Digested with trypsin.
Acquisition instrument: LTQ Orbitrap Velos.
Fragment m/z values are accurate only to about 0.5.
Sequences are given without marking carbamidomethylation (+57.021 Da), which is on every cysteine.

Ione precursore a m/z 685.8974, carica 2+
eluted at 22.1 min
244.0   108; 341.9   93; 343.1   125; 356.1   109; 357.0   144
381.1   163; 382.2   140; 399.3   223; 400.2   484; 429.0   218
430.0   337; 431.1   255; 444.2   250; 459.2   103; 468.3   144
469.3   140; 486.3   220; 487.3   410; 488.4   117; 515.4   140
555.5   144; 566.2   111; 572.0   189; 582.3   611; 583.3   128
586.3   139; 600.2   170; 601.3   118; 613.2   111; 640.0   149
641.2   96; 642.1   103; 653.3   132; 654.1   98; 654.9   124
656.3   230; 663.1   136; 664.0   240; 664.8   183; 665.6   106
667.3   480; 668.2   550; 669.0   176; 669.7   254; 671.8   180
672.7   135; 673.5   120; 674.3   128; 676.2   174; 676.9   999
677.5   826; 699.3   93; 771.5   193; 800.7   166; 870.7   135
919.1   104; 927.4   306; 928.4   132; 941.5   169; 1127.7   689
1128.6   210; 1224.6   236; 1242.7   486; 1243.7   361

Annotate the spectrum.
[(444.2, "y_4+"), (771.5, "y_7+"), (941.5, "y_9+"), (1127.7, "y_11+"), (1242.7, "y_12+"), (244.0, "b_2+"), (430.0, "b_4+"), (600.2, "b_6+"), (699.3, "b_7+"), (927.4, "b_9+"), (1224.6, "b_12+"), (582.3, "b_6-H2O+"), (676.9, "precursor-H2O++"), (583.3, "b_6-H2O+ 13C"), (928.4, "b_9+ 13C"), (1128.6, "y_11+ 13C"), (1243.7, "y_12+ 13C")]

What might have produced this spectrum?
1) KDGEAVVLDIIAK (very high, 99%)

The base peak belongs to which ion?
Ion precursor-H2O++ is the peak at m/z 676.9: the whole peptide after loss of water.

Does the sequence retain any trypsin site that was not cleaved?
1 missed: after K1.

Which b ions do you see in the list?
b2, b4, b6, b7, b9 and b12.